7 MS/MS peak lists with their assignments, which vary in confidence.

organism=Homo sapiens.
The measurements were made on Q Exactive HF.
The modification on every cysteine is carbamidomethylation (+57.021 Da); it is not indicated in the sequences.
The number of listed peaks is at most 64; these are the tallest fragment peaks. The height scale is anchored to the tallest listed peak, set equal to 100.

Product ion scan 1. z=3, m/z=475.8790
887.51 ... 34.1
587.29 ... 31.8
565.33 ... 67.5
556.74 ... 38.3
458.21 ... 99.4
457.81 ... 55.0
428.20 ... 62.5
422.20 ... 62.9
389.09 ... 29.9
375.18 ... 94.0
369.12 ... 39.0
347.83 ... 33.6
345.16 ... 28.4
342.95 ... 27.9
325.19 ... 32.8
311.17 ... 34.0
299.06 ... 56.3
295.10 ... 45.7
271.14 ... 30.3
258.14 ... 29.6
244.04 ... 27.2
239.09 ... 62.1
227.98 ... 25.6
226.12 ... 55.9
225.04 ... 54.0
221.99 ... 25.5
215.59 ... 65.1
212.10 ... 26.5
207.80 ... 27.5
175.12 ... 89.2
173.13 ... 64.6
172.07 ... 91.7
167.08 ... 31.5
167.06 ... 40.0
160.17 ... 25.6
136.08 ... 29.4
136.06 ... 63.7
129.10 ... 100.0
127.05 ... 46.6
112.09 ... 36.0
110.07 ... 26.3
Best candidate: not identified

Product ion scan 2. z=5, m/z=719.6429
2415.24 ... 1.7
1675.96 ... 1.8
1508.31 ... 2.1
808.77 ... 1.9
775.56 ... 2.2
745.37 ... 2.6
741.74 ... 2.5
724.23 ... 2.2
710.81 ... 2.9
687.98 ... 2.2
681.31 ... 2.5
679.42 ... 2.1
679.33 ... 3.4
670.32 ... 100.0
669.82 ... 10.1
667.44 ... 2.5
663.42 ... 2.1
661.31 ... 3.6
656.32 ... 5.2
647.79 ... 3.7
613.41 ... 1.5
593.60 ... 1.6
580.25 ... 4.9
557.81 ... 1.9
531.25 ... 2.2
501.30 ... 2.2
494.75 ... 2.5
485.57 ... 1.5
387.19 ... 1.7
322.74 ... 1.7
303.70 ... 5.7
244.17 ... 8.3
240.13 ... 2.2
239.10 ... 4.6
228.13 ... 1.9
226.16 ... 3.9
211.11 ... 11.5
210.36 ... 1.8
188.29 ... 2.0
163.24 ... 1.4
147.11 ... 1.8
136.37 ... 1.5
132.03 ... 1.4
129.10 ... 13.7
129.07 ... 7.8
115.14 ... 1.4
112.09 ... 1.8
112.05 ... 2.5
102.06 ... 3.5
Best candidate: no confident match

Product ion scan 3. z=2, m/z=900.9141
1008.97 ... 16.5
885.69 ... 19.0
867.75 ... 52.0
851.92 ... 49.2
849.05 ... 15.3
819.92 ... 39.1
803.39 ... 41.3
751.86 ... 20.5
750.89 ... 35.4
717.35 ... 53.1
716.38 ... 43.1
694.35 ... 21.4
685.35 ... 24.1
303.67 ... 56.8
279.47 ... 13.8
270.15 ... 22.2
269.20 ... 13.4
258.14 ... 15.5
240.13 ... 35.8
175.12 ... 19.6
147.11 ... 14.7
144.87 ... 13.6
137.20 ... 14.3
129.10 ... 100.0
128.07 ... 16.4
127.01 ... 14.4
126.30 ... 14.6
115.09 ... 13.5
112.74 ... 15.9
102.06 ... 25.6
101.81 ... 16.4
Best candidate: unknown

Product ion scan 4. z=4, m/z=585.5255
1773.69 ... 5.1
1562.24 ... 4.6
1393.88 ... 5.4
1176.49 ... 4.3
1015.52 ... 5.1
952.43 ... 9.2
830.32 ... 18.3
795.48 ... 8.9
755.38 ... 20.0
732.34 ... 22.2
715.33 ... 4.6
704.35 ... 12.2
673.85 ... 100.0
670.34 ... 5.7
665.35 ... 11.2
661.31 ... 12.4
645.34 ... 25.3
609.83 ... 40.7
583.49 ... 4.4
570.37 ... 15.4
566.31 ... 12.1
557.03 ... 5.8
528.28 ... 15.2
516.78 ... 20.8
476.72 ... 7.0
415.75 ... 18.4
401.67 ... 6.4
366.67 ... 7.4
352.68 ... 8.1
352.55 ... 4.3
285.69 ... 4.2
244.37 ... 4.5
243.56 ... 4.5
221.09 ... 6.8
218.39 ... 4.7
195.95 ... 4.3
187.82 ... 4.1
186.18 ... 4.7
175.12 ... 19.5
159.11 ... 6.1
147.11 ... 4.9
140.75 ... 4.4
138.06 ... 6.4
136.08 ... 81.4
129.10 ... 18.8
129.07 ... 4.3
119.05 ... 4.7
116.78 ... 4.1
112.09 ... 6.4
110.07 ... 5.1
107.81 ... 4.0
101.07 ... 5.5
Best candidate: unassigned

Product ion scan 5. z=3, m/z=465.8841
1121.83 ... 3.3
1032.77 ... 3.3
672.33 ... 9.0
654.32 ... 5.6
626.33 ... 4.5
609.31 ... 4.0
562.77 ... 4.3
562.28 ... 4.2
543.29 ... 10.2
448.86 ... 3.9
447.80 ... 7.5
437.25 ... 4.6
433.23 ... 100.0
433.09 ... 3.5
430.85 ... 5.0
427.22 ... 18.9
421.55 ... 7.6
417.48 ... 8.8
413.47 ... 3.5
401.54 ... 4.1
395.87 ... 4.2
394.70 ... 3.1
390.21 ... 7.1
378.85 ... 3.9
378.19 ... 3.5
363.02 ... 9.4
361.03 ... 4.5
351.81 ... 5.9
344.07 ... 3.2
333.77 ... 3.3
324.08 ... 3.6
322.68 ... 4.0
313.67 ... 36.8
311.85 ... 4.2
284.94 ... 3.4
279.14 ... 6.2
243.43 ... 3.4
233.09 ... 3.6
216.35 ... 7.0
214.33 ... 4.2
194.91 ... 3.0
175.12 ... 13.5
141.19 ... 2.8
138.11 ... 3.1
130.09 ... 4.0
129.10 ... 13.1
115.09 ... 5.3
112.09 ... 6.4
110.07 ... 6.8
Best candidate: no reliable match

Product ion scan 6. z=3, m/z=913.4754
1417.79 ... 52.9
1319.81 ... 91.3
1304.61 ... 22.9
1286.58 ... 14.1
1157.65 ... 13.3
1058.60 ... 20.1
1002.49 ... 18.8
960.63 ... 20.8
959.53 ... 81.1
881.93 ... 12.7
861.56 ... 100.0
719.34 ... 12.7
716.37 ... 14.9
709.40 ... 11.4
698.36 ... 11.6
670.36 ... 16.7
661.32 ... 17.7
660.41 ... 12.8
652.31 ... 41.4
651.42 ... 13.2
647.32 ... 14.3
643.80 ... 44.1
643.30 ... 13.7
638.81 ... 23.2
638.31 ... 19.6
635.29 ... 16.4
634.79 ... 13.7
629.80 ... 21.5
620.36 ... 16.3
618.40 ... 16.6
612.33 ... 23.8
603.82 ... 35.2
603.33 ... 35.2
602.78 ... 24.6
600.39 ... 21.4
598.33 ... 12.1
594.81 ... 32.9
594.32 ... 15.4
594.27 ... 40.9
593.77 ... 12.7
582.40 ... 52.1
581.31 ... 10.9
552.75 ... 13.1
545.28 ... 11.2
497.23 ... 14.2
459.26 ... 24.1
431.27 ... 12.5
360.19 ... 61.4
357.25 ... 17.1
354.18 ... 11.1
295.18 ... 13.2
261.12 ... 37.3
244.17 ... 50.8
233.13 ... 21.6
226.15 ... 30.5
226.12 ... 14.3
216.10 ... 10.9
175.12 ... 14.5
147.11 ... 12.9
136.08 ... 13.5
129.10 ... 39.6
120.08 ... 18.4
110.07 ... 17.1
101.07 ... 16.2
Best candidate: QSTKRS[+79.9663]PQQTVPYVVPLS[+79.9663]PKLPK
Probability: 80%
Next best: QST[+79.9663]KRSPQQTVPYVVPLS[+79.9663]PKLPK (confidence 15%)
Too few site-determining ions to place the modification firmly.
Peak annotations (top candidate): 147.11 is y_1+, 244.17 is y_2+, 357.25 is y_3+, 582.40 is y_5+, 959.53 is y_8+, 1058.60 is y_9+, 1417.79 is y_12+, 709.40 is y_12++, 216.10 is b_2+, 497.23 is b_8++, 661.32 is b_11++, 129.10 is y_1-H2O+, 226.15 is y_2-H2O+, 651.42 is y_6-H3PO4+, 861.56 is y_8-H3PO4+, 960.63 is y_9-H3PO4+, 1319.81 is y_12-H3PO4+, 660.41 is y_12-H3PO4++, 670.36 is b_6-H3PO4+, 552.75 is b_9-NH3++, 602.78 is b_10-H2O++, 1304.61 is b_11-NH3+, 612.33 is b_11-H3PO4++, 652.31 is b_11-H2O++, 881.93 is b_15-NH3++, 101.07 is a_1+, 226.12 is internal PQ, 233.13 is internal PY-CO, 261.12 is internal PY, 354.18 is internal PQQ, 360.19 is internal VPY, 459.26 is internal VPYV, 716.37 is internal PLS[+79.9663]PKL, 136.08 is imm Y

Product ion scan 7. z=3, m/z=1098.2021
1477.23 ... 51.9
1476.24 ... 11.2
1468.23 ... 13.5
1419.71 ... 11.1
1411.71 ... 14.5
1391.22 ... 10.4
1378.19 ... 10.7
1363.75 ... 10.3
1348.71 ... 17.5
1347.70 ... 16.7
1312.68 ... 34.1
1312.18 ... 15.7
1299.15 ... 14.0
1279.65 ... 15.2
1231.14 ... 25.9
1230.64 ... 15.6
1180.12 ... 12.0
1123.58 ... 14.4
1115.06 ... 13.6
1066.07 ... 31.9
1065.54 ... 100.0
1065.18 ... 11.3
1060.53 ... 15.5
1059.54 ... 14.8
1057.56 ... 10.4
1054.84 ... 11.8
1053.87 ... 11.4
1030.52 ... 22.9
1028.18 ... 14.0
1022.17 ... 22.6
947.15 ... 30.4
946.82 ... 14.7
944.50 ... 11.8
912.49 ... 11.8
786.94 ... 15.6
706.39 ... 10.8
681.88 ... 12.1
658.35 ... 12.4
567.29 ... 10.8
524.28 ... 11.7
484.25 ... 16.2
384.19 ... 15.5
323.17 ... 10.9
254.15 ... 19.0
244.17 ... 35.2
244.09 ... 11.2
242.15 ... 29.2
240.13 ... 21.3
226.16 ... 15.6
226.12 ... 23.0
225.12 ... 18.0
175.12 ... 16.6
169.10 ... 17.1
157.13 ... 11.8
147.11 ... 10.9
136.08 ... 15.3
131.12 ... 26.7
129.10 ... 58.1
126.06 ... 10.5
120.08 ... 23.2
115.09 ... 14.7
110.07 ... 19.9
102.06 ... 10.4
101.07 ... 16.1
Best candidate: unknown